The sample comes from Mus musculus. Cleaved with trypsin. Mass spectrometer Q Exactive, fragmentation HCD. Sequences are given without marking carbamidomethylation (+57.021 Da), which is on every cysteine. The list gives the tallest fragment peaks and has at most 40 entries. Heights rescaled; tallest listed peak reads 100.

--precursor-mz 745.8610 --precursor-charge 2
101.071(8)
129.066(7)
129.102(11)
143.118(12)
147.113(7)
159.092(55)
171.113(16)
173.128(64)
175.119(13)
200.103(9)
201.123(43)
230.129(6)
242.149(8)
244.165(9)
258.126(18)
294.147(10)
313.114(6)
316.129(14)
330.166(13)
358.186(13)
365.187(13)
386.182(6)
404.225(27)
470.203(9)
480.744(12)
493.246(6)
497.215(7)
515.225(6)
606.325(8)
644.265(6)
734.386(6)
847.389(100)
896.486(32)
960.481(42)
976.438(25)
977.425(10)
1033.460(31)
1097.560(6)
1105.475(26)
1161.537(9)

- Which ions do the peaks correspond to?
  147.113	y1 +K
294.147	y2 +M(ox)
365.187	y3 +A
493.246	y4 +Q
606.325	y5 +L
734.386	y6 +Q
960.481	y8 +PE
480.744	y8^2
201.123	b2 +SL
330.166	b3 +E
129.102	y1-H2O
896.486	y8-CH4SO
1097.560	y10-CH4SO
173.128	a2
101.071	imm(Q)

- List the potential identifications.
  - SLESNPEQLQAM(ox)K, probability 0.99

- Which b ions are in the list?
  b2 and b3.

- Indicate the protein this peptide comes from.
  Putative helicase MOV-10 (Mov10, P23249), residues 497 to 509.

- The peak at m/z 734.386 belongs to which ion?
  At m/z 734.386 the ion is y6, which denotes the last 6 residues (QLQAMK), charge 1+.

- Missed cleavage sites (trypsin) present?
  There are none.